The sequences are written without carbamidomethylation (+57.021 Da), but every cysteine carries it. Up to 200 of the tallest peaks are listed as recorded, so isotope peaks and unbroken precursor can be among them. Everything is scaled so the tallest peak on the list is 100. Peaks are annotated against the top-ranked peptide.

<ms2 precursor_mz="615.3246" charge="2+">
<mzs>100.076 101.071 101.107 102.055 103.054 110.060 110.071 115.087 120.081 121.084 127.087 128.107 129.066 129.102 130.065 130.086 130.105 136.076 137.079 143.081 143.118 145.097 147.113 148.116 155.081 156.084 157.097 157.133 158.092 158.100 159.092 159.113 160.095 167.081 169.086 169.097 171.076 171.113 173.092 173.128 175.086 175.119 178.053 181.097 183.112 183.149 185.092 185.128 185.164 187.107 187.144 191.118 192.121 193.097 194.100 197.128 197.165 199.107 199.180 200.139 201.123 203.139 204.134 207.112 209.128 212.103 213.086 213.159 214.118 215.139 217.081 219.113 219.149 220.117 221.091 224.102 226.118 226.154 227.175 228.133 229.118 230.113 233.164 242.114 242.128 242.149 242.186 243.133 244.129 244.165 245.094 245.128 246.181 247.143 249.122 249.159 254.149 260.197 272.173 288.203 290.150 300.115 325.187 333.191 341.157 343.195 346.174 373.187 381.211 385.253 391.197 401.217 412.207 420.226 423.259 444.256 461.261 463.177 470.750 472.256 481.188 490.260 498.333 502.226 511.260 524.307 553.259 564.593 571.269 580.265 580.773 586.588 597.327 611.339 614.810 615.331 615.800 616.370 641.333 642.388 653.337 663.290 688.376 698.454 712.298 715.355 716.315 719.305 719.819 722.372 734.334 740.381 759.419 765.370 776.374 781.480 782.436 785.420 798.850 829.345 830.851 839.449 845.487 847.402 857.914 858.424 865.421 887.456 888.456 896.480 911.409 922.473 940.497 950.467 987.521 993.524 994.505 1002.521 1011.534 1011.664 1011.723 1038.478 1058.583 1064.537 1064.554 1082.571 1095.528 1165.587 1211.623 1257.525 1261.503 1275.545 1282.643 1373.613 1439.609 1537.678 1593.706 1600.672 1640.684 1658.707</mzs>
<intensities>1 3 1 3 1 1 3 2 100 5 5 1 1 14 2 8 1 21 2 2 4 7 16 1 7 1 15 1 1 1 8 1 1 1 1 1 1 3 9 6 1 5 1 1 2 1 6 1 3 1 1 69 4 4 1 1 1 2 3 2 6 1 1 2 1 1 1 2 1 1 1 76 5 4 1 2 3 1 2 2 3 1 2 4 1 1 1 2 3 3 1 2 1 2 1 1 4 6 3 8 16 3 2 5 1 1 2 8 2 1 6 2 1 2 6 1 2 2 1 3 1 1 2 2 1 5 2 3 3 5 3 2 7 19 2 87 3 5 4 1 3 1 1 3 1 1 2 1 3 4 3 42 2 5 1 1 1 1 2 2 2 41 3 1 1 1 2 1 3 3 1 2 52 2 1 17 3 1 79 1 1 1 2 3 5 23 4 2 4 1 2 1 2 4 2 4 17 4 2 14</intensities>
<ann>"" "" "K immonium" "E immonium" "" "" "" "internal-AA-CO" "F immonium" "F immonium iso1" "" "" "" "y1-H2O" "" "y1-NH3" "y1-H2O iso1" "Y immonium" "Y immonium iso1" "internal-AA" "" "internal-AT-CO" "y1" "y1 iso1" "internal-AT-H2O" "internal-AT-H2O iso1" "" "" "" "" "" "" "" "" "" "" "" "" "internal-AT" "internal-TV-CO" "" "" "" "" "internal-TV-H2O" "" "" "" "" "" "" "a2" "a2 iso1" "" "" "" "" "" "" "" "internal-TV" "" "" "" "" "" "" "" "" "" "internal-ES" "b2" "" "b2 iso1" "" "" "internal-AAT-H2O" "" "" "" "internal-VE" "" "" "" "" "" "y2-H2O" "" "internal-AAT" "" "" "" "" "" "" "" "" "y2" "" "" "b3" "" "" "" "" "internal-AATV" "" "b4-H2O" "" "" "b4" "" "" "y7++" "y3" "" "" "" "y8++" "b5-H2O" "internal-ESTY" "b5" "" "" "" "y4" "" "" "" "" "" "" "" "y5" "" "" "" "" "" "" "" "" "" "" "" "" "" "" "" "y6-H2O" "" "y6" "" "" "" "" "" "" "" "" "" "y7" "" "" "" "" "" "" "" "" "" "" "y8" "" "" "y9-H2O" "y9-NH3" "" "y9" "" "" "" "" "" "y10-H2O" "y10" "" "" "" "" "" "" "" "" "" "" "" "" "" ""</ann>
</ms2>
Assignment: FAATVESTYLK (secure)
Mods: none; Formula: C57H88N12O18; Precursor mass error: +0.6 ppm; Cleavages seen: 10 of 10; Observed mass: 1228.635 Da; Residues the ladder does not order: none

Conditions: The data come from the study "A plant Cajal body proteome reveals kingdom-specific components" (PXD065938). Source organism: Nicotiana benthamiana. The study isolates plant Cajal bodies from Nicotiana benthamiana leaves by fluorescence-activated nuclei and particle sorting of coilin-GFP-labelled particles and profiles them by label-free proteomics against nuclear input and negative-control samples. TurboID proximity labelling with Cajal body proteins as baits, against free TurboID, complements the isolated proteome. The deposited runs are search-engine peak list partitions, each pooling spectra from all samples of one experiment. The sample: material: leaf nuclear fractions and isolated Cajal bodies; extract: fluorescence-activated sorted nuclei and particles, crosslink reversed; method: label-free, Orbitrap Exploris 480, top20 HCD; pooled peak list. Digestion protease: trypsin. Processing: isotope clusters collapsed and converted to charge 1; other peaks left as measured.